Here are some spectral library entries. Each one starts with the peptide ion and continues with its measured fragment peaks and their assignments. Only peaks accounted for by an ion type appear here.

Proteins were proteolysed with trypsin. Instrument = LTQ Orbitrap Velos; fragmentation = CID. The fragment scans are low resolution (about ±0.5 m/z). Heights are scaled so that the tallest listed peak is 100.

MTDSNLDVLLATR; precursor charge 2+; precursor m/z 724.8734
276.1:12 (y(2))
347.2:36 (y(3))
435.2:7 (b(4))
460.3:46 (y(4))
461.3:8 (y(4) iso1)
531.3:10 (b(5)-H2O)
532.2:10 (b(5)-NH3)
549.2:7 (b(5))
573.4:59 (y(5))
574.4:14 (y(5) iso1)
644.4:11 (b(6)-H2O)
645.3:19 (b(6)-NH3)
659.3:8 (y(12)^2)
662.2:31 (b(6))
672.5:24 (y(6))
673.5:9 (y(6) iso1)
716.0:34 (parent-H2O^2)
760.4:6 (b(7)-NH3)
777.3:13 (b(7))
787.5:100 (y(7))
788.5:28 (y(7) iso1)
858.4:10 (b(8)-H2O)
859.4:13 (b(8)-NH3)
860.3:5 (b(8)-NH3 iso1)
876.4:20 (b(8))
877.5:6 (b(8) iso1)
900.6:40 (y(8))
901.6:16 (y(8) iso1)
971.5:11 (b(9)-H2O)
972.5:15 (b(9)-NH3)
989.5:17 (b(9))
990.5:7 (b(9) iso1)
1014.6:28 (y(9))
1015.6:11 (y(9) iso1)
1084.6:9 (b(10)-H2O or y(10)-NH3)
1085.6:10 (b(10)-NH3)
1101.7:17 (y(10))
1102.6:31 (b(10))
1103.6:14 (b(10) iso1)
1156.6:6 (b(11)-NH3)
1173.6:11 (b(11))
1174.7:5 (b(11) iso1)
1216.7:28 (y(11))
1217.7:17 (y(11) iso1)
1317.7:6 (y(12))
Probability correct: 99%

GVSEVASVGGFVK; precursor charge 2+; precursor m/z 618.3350
355.2:9 (b(4)-H2O)
373.2:6 (b(4))
393.3:6 (y(3))
444.3:8 (a(5))
450.3:23 (y(4))
454.3:12 (b(5)-H2O)
472.2:32 (b(5))
507.3:76 (y(5))
508.4:5 (y(5) iso1)
515.3:4 (a(6))
540.4:31 (y(11)^2)
543.2:27 (b(6))
606.5:28 (y(6))
609.4:39 (parent-H2O^2)
630.4:6 (b(7))
693.4:69 (y(7))
694.4:12 (y(7) iso1)
711.4:34 (b(8)-H2O)
712.4:5 (b(8)-H2O iso1)
729.4:21 (b(8))
730.3:4 (b(8) iso1)
764.5:100 (y(8))
765.5:15 (y(8) iso1)
768.3:9 (b(9)-H2O)
786.5:15 (b(9))
825.4:5 (b(10)-H2O)
843.5:5 (b(10))
863.5:29 (y(9))
864.6:7 (y(9) iso1)
972.6:4 (b(11)-H2O)
990.5:8 (b(11))
992.6:6 (y(10))
1071.5:10 (b(12)-H2O)
1079.6:18 (y(11))
1080.7:4 (y(11) iso1)
1089.6:23 (b(12))
1090.6:4 (b(12) iso1)
Probability correct: 99%